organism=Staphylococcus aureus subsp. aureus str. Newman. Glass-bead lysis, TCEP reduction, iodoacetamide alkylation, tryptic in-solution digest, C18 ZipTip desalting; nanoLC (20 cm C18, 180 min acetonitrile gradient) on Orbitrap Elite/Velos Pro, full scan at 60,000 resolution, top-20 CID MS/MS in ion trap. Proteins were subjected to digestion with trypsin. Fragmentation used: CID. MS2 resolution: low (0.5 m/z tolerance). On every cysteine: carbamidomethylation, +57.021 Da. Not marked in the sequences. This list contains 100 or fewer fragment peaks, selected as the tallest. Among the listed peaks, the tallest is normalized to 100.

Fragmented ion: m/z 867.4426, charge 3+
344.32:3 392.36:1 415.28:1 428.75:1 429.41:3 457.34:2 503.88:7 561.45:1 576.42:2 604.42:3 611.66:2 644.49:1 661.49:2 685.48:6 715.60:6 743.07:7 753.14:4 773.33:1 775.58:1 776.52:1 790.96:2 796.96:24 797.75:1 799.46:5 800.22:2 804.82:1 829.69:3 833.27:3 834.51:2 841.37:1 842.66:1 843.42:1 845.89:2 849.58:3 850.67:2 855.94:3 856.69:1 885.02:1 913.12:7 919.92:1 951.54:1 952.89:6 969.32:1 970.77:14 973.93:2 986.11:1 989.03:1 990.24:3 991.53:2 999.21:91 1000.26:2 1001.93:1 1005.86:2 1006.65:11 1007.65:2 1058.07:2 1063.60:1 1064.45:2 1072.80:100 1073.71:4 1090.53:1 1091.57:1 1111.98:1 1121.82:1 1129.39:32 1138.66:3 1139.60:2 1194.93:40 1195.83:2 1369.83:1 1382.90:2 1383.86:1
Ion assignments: 344.32 b3 | 429.41 a4 | 457.34 b4 | 503.88 y9^2+ | 604.42 b5 | 685.48 y12^2+ | 715.60 y19^3+ | 743.07 y13^2+ | 796.96 y21^3+ | 799.46 y14^2+ | 855.94 y15^2+ | 913.12 y16^2+ | 970.77 y17^2+ | 990.24 y18-H2O^2+ | 999.21 y18^2+ | 1006.65 y9 | 1007.65 y9 iso1 | 1072.80 y19^2+ | 1129.39 y20^2+ | 1194.93 y21^2+
Best match: LVMLFGDNLLDFTDPK(+8.01)EATAESR(+10.01)
Probability: 0.99
Could also be: n/a
Intensity explained: 80% | Bond coverage: 11 of 22 | Source protein: 5'-nucleotidase, lipoprotein e(P4) family protein (NWMN_0249, A0A0H3K5Z1) | Protein positions: 213-235 | Observed mass: 2599.306 Da | Stretches of unproven order: L1-V2, F12-D14, P15-R23